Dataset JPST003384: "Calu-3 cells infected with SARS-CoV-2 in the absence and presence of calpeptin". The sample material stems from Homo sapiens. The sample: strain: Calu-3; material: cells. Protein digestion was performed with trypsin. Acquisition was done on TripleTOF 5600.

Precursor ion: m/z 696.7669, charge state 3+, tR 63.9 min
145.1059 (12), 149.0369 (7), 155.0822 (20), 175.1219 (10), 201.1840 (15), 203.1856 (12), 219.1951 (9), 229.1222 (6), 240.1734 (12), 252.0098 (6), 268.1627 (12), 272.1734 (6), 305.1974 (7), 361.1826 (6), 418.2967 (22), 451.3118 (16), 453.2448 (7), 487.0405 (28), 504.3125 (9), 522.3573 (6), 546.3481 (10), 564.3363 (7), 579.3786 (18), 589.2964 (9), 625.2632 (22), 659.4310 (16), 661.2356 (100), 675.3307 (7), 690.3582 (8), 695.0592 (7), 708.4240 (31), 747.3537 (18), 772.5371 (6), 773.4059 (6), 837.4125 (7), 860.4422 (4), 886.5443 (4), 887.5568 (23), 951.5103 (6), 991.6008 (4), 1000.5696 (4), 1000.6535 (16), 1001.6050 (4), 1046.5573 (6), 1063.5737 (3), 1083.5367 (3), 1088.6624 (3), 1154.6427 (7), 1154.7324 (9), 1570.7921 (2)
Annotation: 418.2967 b1, 451.3118 y1, 522.3573 y2, 546.3481 b2, 579.3786 y3, 659.4310 b3, 708.4240 y4, 772.5371 b4, 887.5568 b5, 991.6008 y7, 1000.6535 b6, 1088.6624 y8
Peptide candidates:
1. [+304.2054]-IQLLDLPGIIEGAK[+304.2054] (99%)
Modifications: an iTRAQ 8-plex tag on the N-terminus and an iTRAQ 8-plex tag on K14
Error: -1.3 ppm
Bonds covered: 11 of 13
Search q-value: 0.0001
Protein: Developmentally-regulated GTP-binding protein 1 (DRG1, Q9Y295)
Residues: 113-126
Taxon: Homo sapiens
Neutral mass: 2087.279 Da